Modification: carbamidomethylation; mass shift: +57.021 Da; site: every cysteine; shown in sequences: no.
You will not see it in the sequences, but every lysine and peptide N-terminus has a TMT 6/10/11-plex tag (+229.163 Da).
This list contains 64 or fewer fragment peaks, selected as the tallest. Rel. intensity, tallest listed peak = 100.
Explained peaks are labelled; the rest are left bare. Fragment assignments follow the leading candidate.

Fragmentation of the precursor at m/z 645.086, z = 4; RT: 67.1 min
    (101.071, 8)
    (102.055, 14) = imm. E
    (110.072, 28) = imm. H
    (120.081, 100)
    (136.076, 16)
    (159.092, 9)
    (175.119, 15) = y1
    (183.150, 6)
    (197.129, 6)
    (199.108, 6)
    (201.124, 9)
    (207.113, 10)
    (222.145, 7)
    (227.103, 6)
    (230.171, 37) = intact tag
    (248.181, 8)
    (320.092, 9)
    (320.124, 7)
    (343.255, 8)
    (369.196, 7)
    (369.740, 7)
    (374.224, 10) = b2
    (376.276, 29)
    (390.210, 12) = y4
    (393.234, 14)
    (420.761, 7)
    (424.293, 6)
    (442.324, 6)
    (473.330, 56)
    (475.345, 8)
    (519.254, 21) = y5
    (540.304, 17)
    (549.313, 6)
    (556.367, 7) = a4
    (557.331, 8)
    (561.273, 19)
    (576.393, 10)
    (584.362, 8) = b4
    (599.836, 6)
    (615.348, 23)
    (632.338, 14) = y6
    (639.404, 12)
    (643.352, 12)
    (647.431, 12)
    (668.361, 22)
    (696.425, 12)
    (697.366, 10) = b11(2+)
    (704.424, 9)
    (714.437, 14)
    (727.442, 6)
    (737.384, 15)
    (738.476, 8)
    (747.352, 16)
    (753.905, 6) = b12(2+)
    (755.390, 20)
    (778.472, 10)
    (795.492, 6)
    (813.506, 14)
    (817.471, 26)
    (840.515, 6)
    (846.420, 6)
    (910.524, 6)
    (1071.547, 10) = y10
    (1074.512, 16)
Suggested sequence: GSPLTEEAEIHLPENVIEGSAR, strong, 90%
Elemental formula: C108[13C]4H182N29[15N]O39
Calculated mass: 2576.3285 Da
Cleavages seen: 8 of 21

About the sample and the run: Source organism: Oreochromis niloticus niloticus. The sample: fraction: 5. The digestion used trypsin. How were the spectra acquired? On Q Exactive, using HCD.